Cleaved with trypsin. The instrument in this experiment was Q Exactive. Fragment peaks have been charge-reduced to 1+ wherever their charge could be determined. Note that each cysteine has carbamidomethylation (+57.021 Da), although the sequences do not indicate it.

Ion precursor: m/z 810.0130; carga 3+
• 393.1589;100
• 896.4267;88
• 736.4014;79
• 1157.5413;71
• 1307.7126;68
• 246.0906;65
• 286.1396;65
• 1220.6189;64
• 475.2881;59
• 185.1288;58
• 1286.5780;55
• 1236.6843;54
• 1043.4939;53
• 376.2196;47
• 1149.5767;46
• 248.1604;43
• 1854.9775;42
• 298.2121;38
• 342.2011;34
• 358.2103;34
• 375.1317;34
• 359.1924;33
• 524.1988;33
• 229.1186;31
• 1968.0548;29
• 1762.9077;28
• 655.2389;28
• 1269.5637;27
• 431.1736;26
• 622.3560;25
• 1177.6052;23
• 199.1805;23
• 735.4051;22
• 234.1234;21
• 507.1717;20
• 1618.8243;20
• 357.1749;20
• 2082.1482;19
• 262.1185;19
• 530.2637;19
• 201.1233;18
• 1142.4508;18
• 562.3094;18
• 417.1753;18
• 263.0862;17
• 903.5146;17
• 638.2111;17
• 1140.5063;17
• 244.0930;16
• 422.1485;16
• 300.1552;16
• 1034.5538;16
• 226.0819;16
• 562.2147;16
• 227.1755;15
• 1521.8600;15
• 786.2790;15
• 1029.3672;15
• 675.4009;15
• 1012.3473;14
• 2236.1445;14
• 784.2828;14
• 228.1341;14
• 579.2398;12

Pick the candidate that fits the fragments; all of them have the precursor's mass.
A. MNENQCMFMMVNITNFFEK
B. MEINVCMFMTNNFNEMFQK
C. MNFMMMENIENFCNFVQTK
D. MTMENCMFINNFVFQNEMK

Option C. Matched b and y ions stand at 2 for A, 0 for B, 16 for C and 0 for D.

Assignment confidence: 0.99
Peak identities: 226.0819 is int EN-H2O, 228.1341 is int NI, 234.1234 is int NF-CO, 244.0930 is int EN, 246.0906 is b2, 248.1604 is y2, 262.1185 is int NF, 263.0862 is int MM, 357.1749 is int ENI, 358.2103 is y3-H2O, 359.1924 is y3-NH3, 375.1317 is int MEN, 376.2196 is y3, 393.1589 is b3, 422.1485 is int NFC, 475.2881 is y4, 507.1717 is b4-NH3, 524.1988 is b4, 622.3560 is y5, 638.2111 is b5-NH3, 655.2389 is b5, 736.4014 is y6, 786.2790 is b6, 896.4267 is y7, 1012.3473 is b8-NH3, 1029.3672 is b8, 1043.4939 is y8, 1140.5063 is y9-NH3, 1142.4508 is b9, 1157.5413 is y9, 1269.5637 is y10-NH3, 1286.5780 is y10